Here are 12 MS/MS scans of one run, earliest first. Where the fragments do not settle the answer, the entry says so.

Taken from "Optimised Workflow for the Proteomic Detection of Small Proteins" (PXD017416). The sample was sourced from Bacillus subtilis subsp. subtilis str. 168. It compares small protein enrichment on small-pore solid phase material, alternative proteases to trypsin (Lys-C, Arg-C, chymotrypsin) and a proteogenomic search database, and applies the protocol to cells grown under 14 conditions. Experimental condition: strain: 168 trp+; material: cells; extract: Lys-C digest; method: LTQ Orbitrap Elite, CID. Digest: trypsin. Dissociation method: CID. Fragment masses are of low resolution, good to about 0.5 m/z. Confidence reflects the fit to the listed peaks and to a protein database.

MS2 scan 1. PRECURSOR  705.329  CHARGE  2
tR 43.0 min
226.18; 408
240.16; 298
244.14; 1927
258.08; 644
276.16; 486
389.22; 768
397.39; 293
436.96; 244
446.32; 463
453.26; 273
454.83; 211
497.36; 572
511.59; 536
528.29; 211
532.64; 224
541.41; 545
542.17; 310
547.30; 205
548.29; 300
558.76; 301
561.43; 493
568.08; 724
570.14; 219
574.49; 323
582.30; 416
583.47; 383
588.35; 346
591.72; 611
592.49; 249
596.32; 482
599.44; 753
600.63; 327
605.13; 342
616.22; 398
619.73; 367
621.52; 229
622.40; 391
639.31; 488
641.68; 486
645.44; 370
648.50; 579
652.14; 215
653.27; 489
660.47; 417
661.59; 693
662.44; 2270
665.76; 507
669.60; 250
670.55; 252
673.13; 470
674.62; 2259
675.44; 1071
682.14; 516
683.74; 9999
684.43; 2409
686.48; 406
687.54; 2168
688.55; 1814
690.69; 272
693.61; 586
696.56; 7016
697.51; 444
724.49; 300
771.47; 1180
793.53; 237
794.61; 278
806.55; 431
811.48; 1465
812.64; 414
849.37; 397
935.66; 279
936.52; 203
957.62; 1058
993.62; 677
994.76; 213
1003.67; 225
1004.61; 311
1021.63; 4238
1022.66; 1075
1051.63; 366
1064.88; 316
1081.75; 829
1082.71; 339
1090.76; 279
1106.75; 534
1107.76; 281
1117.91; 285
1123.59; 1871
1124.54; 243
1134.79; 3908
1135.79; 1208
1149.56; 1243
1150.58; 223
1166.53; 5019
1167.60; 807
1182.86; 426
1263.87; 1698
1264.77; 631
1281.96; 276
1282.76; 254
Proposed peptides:
1. [+43.0058]-ASNHGEPIAMDPK (80%)
Measured neutral mass: 1408.643 Da
What each peak is: {"244.14": "y2", "453.26": "b4", "561.43": "y5", "622.40": "b6-NH3", "639.31": "b6", "674.62": "y6", "675.44": "y6 isotope", "696.56": "p-H2O++", "771.47": "y7", "849.37": "b8", "957.62": "y9", "1051.63": "b10", "1149.56": "b11-NH3", "1150.58": "b11-NH3 isotope", "1166.53": "b11", "1167.60": "b11 isotope", "1263.87": "b12", "1264.77": "b12 isotope"}

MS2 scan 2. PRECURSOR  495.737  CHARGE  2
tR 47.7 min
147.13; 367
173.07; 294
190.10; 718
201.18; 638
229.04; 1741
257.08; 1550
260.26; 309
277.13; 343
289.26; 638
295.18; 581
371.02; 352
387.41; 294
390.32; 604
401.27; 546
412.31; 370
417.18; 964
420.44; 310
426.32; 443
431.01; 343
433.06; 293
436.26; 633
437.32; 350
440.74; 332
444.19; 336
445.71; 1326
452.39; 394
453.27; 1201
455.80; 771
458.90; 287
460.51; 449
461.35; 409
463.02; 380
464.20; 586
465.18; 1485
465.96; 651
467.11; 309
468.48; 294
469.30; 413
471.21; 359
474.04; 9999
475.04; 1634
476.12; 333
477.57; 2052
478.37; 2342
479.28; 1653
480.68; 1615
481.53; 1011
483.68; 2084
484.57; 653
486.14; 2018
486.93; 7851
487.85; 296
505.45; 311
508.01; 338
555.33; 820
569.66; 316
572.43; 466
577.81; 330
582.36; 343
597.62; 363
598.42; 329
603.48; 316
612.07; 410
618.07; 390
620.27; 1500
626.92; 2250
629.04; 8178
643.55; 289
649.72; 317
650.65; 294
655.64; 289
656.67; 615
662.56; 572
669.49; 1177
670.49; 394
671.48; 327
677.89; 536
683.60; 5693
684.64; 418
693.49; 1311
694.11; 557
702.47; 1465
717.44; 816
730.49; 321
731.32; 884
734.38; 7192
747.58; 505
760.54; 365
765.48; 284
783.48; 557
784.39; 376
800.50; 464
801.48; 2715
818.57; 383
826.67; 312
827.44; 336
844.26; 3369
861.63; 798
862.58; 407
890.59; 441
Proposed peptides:
1. [+43.0058]-GGVNDNMIK (85%)
Modifications: carbamylation on the N-terminus
Elemental formula: C39H67N13O15S
From protein: Probable RNA-binding protein YqeI (yqeI, P54454)
Protein positions: 26-34
Organism: Bacillus subtilis
Measured neutral mass: 989.459 Da
What each peak is: {"147.13": "y1", "229.04": "a3", "257.08": "b3", "260.26": "y2", "417.18": "y7++", "445.71": "y8++", "486.14": "b5", "486.93": "p-H2O++", "620.27": "y5", "731.32": "b7", "734.38": "y6", "844.26": "b8"}

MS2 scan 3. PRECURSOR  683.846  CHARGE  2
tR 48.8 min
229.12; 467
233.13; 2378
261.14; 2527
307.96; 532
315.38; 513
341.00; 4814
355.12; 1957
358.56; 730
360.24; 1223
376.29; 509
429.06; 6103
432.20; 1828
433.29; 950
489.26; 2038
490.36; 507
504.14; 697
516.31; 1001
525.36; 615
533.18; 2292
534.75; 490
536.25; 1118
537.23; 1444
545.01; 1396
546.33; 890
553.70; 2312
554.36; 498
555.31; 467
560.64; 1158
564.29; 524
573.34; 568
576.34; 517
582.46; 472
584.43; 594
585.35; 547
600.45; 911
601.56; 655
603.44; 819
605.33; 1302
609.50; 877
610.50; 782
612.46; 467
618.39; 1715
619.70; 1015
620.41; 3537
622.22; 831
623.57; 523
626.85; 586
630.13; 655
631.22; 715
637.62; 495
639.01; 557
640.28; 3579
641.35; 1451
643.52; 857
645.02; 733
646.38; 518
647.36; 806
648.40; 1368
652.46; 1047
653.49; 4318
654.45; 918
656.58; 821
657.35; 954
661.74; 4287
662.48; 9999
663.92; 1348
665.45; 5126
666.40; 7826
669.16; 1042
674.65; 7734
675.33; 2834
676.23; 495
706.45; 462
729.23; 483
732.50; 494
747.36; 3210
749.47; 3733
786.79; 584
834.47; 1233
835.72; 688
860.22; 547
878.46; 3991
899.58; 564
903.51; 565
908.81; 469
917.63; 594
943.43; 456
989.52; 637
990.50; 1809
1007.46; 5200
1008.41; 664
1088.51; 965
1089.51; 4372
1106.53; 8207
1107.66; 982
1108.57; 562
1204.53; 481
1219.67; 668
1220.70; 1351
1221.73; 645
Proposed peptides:
1. FIVEEESTK[+43.0058]NK (85%)
Modifications: carbamylation on K9
Elemental formula: C59H95N15O22
From protein: Phosphoenolpyruvate carboxykinase (ATP) (pckA, P54418)
Protein positions: 62-72
Organism: Bacillus subtilis
Measured neutral mass: 1365.677 Da
What each peak is: {"233.13": "a2", "261.14": "y2 or b2", "360.24": "b3", "432.20": "y3", "489.26": "b4", "490.36": "b4 isotope", "516.31": "y4-NH3", "533.18": "y4", "553.70": "y9++ or b9++", "618.39": "b5", "620.41": "y5", "674.65": "p-H2O++", "747.36": "b6", "749.47": "y6", "834.47": "b7", "878.46": "y7", "989.52": "y8-H2O", "1007.46": "y8", "1008.41": "y8 isotope", "1088.51": "b9-H2O or y9-H2O", "1089.51": "b9-NH3 or y9-NH3", "1106.53": "y9", "1107.66": "y9 isotope", "1219.67": "y10", "1220.70": "b10", "1221.73": "b10 isotope"}

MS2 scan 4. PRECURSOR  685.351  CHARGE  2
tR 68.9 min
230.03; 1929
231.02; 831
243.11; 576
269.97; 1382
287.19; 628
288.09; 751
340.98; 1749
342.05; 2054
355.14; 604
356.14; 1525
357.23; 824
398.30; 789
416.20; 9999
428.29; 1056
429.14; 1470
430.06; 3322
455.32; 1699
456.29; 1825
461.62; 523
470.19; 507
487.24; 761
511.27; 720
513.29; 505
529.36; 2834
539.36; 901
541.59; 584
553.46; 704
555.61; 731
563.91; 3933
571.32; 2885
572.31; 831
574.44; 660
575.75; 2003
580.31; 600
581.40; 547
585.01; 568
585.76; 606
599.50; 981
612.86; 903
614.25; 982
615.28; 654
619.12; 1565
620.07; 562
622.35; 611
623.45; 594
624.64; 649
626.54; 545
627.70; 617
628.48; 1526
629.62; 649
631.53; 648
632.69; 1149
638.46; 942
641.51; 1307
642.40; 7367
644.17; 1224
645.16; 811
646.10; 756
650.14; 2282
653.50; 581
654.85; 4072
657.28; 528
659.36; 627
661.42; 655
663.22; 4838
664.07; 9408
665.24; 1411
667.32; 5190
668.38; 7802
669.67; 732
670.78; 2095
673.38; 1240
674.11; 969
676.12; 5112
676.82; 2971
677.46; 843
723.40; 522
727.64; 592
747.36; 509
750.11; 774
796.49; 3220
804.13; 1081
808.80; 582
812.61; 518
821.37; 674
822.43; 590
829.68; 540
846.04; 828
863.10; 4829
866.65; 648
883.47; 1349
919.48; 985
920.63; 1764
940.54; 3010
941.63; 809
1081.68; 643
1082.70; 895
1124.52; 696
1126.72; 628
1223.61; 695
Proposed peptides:
1. [+43.0058]-AEWGSPKPPMVK (75%)
Measured neutral mass: 1368.687 Da
What each peak is: {"430.06": "b3", "456.29": "y4-H2O", "487.24": "b4", "563.91": "y10++", "571.32": "y5", "572.31": "y5 isotope", "628.48": "y11++", "676.12": "p-H2O++", "796.49": "y7", "883.47": "y8", "940.54": "y9", "941.63": "y9 isotope", "1124.52": "b10", "1126.72": "y10", "1223.61": "b11"}

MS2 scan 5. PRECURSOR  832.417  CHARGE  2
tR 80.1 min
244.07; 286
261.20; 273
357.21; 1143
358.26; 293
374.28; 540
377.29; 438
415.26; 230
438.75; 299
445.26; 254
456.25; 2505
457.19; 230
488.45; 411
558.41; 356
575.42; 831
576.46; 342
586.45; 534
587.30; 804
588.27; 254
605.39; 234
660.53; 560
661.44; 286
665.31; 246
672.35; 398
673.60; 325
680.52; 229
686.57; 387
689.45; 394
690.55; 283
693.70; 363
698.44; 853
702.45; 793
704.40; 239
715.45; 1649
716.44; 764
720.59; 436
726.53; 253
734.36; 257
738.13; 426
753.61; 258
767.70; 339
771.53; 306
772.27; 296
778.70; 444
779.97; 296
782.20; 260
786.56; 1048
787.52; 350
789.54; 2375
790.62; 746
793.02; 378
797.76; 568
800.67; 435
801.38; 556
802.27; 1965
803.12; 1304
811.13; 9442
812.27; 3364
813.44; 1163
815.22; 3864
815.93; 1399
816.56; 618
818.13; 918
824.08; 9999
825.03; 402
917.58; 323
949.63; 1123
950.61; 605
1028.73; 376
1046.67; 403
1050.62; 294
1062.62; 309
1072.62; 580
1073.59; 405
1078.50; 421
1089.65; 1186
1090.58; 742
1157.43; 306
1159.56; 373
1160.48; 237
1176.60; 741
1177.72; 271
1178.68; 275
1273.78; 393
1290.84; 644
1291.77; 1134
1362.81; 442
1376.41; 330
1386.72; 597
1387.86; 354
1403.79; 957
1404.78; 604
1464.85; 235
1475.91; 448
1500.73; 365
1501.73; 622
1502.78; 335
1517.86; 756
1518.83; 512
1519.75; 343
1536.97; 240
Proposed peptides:
1. [+43.0058]-RLC[+57.0215]LENPYSNLNK (80%)
Measured neutral mass: 1662.819 Da
What each peak is: {"261.20": "y2", "374.28": "y3", "445.26": "a3", "456.25": "b3-NH3", "457.19": "b3-NH3 isotope", "488.45": "y4", "575.42": "y5", "576.46": "y5 isotope", "586.45": "b4", "698.44": "b5-NH3", "715.45": "b5", "716.44": "b5 isotope", "949.63": "y8", "950.61": "y8 isotope", "1072.62": "b8-NH3", "1073.59": "b8-NH3 isotope", "1089.65": "b8", "1090.58": "b8 isotope", "1159.56": "b9-NH3", "1160.48": "b9-NH3 isotope", "1176.60": "b9", "1177.72": "b9 isotope", "1290.84": "b10", "1386.72": "b11-NH3", "1387.86": "b11-NH3 isotope", "1403.79": "b11", "1404.78": "b11 isotope", "1464.85": "y12", "1500.73": "b12-NH3", "1517.86": "b12", "1518.83": "b12 isotope"}

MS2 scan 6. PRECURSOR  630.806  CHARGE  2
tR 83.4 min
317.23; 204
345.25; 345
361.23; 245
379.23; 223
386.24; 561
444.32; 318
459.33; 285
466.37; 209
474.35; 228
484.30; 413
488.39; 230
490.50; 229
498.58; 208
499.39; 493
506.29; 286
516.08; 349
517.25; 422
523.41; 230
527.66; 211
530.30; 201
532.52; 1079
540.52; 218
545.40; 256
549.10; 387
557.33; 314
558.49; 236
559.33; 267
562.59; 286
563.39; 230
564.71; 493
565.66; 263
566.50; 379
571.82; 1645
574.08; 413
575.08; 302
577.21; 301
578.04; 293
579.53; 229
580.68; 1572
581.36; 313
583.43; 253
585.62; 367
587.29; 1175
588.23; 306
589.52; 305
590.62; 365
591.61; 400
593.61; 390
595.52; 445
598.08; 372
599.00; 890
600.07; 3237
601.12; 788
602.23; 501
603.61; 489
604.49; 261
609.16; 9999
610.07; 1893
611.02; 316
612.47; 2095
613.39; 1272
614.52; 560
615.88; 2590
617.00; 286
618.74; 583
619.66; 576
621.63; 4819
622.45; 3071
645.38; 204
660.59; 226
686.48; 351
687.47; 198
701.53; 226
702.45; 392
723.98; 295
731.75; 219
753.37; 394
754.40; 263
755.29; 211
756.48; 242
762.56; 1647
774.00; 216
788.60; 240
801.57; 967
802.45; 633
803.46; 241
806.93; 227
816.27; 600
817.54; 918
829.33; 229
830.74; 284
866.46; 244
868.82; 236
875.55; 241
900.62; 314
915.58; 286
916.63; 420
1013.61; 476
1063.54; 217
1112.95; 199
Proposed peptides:
1. [+43.0058]-GPFVDGHLM[+15.9949]TK (85%)
Modifications: carbamylation on the N-terminus and oxidation on M9
Elemental formula: C55H85N15O17S
From protein: Small ribosomal subunit protein uS19 (rpsS, P21476)
Protein positions: 8-18
Organism: Bacillus subtilis
Measured neutral mass: 1259.597 Da
What each peak is: {"317.23": "a3", "345.25": "b3", "444.32": "b4", "532.52": "y9++", "559.33": "b5", "571.82": "y10-H2O++", "580.68": "y10++", "621.63": "p-H2O++", "645.38": "y5", "702.45": "y6", "753.37": "b7", "817.54": "y7", "866.46": "b8", "1063.54": "y9"}

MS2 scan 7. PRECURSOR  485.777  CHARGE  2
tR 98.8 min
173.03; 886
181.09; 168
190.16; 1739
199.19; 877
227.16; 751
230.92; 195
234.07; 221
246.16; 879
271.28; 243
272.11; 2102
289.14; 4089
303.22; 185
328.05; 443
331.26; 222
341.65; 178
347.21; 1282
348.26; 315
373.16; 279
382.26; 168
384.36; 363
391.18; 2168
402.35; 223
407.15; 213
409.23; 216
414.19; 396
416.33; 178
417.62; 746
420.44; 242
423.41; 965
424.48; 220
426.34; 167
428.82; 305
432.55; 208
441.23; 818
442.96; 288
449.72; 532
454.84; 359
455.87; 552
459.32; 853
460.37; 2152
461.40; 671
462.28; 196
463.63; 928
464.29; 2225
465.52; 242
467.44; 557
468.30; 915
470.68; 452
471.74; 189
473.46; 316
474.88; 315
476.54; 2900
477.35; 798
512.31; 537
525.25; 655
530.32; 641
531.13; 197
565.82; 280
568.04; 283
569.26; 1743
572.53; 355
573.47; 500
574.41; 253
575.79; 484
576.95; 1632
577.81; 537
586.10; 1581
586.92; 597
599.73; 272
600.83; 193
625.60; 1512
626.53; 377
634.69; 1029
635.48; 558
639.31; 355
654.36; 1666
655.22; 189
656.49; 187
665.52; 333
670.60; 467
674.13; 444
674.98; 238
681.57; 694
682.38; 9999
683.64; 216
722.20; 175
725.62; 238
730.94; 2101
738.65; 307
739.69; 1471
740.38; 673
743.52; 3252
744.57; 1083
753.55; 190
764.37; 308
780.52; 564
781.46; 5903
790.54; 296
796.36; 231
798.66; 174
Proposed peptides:
1. [+43.0058]-QVIQLGNR (80%)
Measured neutral mass: 969.539 Da
What each peak is: {"272.11": "y2-NH3", "289.14": "y2", "384.36": "b3", "459.32": "y4", "512.31": "b4", "682.38": "b6", "796.36": "b7"}

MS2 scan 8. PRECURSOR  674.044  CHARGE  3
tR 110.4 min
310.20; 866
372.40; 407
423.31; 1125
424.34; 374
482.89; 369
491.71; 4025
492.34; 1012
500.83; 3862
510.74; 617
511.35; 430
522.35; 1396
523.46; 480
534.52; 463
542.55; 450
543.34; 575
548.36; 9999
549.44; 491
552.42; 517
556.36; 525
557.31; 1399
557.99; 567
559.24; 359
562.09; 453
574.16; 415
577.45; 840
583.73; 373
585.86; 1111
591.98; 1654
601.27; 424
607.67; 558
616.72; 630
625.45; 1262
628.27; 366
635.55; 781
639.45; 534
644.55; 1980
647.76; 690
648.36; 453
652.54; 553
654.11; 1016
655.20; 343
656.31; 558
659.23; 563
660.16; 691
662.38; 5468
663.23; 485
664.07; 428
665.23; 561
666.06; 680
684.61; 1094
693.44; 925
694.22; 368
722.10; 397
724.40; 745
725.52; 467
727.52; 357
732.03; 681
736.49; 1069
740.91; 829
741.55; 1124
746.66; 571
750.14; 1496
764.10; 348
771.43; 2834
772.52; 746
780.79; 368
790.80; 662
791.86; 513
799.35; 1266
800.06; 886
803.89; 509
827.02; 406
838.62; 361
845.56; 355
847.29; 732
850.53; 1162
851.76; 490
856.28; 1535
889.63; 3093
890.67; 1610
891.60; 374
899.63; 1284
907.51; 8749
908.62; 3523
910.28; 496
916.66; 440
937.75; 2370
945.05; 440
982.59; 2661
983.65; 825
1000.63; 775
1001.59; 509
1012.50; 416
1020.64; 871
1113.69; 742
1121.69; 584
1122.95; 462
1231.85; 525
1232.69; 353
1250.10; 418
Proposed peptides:
1. [+43.0058]-GSRSQLVQTIGNTIVLYK (75%)
Measured neutral mass: 2019.110 Da
What each peak is: {"310.20": "y2", "423.31": "y3", "424.34": "y3 isotope", "491.71": "b9-H2O++", "500.83": "b9++", "522.35": "y4", "523.46": "y4 isotope", "548.36": "b10-H2O++", "557.31": "b10++", "559.24": "b5", "585.86": "b11++", "625.45": "y11++", "684.61": "b13-H2O++", "693.44": "b13++", "736.49": "y6", "740.91": "b14-H2O++", "750.14": "b14++", "771.43": "b7", "772.52": "b7 isotope", "799.35": "b15++", "850.53": "y7", "856.28": "b16++", "899.63": "b8", "907.51": "y8", "908.62": "y8 isotope", "937.75": "b17++", "1000.63": "b9", "1001.59": "b9 isotope", "1020.64": "y9", "1113.69": "b10", "1121.69": "y10"}

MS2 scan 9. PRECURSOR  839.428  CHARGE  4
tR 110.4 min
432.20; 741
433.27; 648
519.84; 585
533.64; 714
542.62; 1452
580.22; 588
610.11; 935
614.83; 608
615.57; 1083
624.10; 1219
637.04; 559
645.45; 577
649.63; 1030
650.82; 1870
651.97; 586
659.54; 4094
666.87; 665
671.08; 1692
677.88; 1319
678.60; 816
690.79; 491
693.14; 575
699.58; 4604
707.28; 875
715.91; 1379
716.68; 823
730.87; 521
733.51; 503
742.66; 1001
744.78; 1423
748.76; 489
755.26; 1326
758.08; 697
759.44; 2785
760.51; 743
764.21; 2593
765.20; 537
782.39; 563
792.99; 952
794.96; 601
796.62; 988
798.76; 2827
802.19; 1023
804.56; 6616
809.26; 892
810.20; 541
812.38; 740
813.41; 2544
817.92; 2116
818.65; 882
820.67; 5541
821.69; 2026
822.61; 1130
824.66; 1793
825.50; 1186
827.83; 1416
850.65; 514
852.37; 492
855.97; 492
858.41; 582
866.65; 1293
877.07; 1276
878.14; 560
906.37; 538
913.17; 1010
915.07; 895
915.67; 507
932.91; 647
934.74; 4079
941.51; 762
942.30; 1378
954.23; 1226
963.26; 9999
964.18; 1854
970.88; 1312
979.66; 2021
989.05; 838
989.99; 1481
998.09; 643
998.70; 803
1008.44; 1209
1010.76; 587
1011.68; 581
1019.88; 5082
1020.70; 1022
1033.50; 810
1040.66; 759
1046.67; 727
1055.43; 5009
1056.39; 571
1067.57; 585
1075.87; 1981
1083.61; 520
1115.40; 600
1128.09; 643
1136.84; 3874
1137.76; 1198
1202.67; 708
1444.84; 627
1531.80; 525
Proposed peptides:
1. QC[+57.0215]RTNVPNIYAIGDIIEGPPLAHK[+43.0058]ASYEGK (65%)
2. QC[+57.0215]RTNVPNIYAIGDIIEGPPLAHKASYEGK[+43.0058] (15%)
The site of the modification is ambiguous.
Measured neutral mass: 3353.683 Da
What each peak is (top candidate): {"542.62": "b9++", "624.10": "b10++", "659.54": "b11++", "671.08": "y12++", "699.58": "y13++", "715.91": "b12++", "759.44": "b6", "760.51": "b6 isotope", "802.19": "b14++", "820.67": "y15++", "858.41": "b15++", "877.07": "y16++", "915.07": "b16++", "934.74": "y17++", "954.23": "y18-H2O++ or b26+++", "963.26": "y18++", "979.66": "b17++", "1008.44": "b27+++ or b18++", "1019.88": "y19++", "1033.50": "y9", "1055.43": "y20++", "1083.61": "b9", "1136.84": "y21++"}

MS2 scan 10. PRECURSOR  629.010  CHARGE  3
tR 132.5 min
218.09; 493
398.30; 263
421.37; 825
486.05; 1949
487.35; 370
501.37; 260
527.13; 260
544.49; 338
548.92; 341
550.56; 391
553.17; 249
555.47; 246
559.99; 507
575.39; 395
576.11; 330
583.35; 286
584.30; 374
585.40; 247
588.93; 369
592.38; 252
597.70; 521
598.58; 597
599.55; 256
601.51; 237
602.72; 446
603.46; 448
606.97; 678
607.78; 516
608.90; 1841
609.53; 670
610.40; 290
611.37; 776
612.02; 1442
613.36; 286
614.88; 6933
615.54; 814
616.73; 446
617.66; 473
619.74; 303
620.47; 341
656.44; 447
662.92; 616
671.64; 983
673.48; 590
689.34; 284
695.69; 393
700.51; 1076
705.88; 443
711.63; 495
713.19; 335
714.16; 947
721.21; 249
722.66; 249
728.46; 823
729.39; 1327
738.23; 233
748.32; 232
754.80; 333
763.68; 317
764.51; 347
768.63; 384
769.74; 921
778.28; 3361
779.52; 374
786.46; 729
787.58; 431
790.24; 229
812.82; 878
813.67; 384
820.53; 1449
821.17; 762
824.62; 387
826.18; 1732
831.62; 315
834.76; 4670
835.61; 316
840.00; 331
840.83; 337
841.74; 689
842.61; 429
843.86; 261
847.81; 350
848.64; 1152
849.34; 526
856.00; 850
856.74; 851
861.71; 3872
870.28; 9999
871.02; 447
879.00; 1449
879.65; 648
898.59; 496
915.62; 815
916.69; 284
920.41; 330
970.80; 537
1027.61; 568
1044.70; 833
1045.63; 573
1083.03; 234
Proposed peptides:
1. [+43.0058]-QTRDELEELLRQLAK (45%)
Measured neutral mass: 1884.008 Da
What each peak is: {"421.37": "y7++", "486.05": "y8++", "544.49": "b4", "615.54": "y5", "671.64": "y11++", "673.48": "b5", "714.16": "b11++", "728.46": "y6", "729.39": "y12++", "778.28": "b12++", "786.46": "b6", "787.58": "b6 isotope", "834.76": "b13++", "841.74": "y7", "842.61": "y7 isotope", "848.64": "y14-H2O++", "870.28": "b14++", "915.62": "b7", "916.69": "b7 isotope", "970.80": "y8", "1044.70": "b8", "1045.63": "b8 isotope"}

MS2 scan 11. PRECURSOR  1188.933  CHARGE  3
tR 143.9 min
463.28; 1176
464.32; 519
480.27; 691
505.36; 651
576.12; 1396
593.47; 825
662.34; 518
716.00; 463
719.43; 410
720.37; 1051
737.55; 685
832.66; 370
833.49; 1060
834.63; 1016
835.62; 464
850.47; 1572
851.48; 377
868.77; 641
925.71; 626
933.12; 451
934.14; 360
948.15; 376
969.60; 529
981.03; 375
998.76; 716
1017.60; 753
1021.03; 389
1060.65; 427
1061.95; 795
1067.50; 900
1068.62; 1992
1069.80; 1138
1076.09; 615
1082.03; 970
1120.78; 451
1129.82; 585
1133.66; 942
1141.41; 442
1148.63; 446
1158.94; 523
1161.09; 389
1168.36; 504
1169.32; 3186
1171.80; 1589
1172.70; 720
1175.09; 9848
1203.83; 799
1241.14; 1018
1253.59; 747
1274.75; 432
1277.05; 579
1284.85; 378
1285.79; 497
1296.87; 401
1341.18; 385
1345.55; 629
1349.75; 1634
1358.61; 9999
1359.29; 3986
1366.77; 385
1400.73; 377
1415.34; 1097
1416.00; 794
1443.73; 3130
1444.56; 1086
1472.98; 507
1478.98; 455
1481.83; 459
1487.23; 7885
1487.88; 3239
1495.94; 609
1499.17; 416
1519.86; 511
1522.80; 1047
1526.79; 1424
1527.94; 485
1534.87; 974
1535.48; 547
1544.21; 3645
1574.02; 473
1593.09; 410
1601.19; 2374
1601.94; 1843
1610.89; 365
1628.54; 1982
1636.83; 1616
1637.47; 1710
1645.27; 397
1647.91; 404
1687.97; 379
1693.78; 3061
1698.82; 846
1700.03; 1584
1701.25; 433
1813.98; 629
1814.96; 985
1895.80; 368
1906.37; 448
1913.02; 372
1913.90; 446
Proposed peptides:
1. [+43.0058]-HLADISGLPLVGADHLVDATQNTDAYTEVSASLK (85%)
Modifications: carbamylation on the N-terminus
Elemental formula: C154H246N42O55
From protein: Aspartate ammonia-lyase (ansB, P26899)
Protein positions: 252-285
Organism: Bacillus subtilis
Measured neutral mass: 3563.777 Da
What each peak is: {"480.27": "b4", "505.36": "y5", "593.47": "b5", "662.34": "b6-H2O", "719.43": "b7-H2O", "737.55": "b7", "833.49": "b24+++ or b8-NH3", "850.47": "b8", "851.48": "b8 isotope", "969.60": "b19++", "1060.65": "b10", "1068.62": "y10", "1069.80": "y10 isotope", "1082.03": "y20++", "1175.09": "y22++", "1203.83": "y23++", "1358.61": "y26++", "1443.73": "y28++", "1487.23": "y29++", "1526.79": "y14", "1527.94": "y14 isotope", "1601.19": "y31++ or b31-H2O++", "1610.89": "y15-NH3", "1698.82": "y16", "1813.98": "y17", "1913.02": "y18", "1913.90": "y18 isotope"}

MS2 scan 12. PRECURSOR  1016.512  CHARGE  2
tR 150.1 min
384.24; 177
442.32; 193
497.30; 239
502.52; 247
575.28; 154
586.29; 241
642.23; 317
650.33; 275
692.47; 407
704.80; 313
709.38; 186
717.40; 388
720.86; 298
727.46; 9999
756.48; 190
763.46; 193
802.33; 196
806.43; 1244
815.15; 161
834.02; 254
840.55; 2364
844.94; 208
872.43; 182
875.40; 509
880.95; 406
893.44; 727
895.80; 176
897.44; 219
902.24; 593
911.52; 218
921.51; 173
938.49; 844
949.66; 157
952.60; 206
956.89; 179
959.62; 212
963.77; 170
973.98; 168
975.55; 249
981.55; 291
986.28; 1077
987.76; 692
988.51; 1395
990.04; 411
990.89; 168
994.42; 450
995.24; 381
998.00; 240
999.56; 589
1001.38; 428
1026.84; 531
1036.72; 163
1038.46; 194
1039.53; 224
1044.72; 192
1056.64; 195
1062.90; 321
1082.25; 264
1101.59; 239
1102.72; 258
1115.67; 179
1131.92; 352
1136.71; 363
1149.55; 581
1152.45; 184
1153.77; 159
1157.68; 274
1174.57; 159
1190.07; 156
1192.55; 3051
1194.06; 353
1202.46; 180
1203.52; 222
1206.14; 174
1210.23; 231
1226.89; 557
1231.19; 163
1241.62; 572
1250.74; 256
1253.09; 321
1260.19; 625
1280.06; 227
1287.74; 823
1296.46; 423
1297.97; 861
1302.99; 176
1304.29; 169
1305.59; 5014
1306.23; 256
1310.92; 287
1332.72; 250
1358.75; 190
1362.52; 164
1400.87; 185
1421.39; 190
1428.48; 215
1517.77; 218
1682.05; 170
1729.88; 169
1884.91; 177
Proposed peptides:
1. [+43.0058]-ISSADSMASLWIPQLGGQK (90%)
Modifications: carbamylation on the N-terminus
Elemental formula: C88H142N24O29S
From protein: Quinol oxidase subunit 2 (qoxA, P34957)
Protein positions: 169-187
Organism: Bacillus subtilis
Measured neutral mass: 2031.009 Da
What each peak is: {"502.52": "y5", "586.29": "b6-H2O", "717.40": "b7-H2O", "727.46": "y7", "806.43": "b8", "840.55": "y8", "875.40": "b9-H2O", "893.44": "b9", "938.49": "y18++", "988.51": "b10-H2O", "1192.55": "b11", "1226.89": "y11", "1287.74": "b12-H2O", "1297.97": "y12", "1305.59": "b12"}